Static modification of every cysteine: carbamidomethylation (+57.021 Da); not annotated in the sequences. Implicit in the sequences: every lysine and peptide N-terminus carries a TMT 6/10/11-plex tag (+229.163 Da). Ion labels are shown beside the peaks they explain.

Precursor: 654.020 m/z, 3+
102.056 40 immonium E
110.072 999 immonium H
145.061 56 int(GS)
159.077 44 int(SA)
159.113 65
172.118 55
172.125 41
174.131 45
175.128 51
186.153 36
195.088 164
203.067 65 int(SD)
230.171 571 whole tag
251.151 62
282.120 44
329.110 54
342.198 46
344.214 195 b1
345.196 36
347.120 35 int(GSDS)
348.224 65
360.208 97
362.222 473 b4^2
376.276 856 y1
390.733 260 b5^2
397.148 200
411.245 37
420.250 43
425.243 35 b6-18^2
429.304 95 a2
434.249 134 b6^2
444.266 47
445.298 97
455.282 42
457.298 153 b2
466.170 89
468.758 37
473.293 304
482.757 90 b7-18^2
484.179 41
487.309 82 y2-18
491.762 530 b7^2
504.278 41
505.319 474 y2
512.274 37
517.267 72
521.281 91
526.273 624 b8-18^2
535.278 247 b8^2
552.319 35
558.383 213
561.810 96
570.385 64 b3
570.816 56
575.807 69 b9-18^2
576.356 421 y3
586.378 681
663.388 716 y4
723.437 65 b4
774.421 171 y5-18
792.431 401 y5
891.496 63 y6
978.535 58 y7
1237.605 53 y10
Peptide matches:
  NIIH[Oxidation]GSDSVESAEK 35%
  another sequence or form 65%
Precursor neutral mass: 1959.038 Da

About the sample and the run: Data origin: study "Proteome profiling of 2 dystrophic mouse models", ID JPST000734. The material is from Mus musculus. Conditions of this sample: strain: C57BL/6 background; material: tibialis anterior muscle; health: mixed: healthy and Duchenne muscular dystrophy models; time: 80 weeks of age; multiplexed genotypes: wild type, mdx, mdx52 (3 mice each); fraction: IEF fraction 65. The sample was digested using trypsin. Acquisition: HCD on Q Exactive.